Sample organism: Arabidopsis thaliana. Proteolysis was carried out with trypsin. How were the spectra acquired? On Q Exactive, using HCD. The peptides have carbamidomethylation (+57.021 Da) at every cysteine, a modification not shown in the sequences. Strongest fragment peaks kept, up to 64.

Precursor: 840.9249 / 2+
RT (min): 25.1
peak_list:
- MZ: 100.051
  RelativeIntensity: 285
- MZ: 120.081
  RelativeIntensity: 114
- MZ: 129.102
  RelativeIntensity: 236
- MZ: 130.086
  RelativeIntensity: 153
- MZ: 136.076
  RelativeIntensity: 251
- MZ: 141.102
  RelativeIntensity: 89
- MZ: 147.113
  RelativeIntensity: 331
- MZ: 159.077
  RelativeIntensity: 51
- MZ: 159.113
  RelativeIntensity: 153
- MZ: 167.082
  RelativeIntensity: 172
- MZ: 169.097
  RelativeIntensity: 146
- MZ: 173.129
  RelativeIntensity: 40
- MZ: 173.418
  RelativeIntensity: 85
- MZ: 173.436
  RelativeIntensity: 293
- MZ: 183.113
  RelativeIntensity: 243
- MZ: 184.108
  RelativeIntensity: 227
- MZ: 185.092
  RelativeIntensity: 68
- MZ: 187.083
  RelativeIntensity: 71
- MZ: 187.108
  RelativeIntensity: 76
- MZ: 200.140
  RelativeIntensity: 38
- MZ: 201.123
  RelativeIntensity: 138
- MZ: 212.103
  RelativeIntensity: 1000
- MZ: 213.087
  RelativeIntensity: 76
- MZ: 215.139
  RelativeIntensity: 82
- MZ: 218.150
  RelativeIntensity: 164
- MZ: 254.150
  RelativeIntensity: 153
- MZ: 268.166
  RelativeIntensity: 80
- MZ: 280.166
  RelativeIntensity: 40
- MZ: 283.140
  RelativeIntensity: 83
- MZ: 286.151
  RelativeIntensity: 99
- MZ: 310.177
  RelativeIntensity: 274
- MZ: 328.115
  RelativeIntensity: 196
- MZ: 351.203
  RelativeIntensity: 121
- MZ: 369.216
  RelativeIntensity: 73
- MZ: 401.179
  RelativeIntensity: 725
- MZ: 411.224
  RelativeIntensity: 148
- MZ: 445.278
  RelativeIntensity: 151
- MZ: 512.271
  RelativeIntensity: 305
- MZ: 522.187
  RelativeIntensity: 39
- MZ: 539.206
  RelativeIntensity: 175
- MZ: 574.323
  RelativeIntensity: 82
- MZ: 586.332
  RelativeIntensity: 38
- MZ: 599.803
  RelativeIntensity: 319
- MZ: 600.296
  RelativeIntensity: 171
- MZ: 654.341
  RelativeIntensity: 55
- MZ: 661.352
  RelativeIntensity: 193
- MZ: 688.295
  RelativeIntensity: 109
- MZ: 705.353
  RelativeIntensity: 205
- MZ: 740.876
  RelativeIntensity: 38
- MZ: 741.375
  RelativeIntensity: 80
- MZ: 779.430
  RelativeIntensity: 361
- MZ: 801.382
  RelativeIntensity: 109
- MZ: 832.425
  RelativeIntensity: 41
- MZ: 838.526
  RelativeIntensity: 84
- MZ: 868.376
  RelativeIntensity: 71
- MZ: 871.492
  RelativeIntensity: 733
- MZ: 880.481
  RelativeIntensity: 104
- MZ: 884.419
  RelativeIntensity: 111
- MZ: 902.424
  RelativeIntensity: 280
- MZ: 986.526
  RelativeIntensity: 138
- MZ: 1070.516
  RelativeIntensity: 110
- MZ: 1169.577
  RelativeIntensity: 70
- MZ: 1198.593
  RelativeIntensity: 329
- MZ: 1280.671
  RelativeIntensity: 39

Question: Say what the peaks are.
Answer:
ion	m/z
y8	871.492
y1	147.113
y11	1198.593
y11^2	599.803
b2-H2O	183.113
y1-H2O	129.102
y13^2	705.353
internal PDD	328.115
y6	661.352
y2	218.150
b3-H2O	254.150
y1-NH3	130.086
y4	445.278
b2	201.123
y9	986.526
b4-H2O	351.203
internal APN	283.140
y5	574.323
b4	369.216
precursor-NH3^2	832.425
a2	173.129
y2-H2O	200.140
y14^2	740.876

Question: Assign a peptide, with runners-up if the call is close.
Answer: LSAPNPDDPLSENIAK - 0.99

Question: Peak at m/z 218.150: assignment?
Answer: The signal at m/z 218.150 is annotated y2: the last 2 residues (AK), charge 1+.

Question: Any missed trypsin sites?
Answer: None present.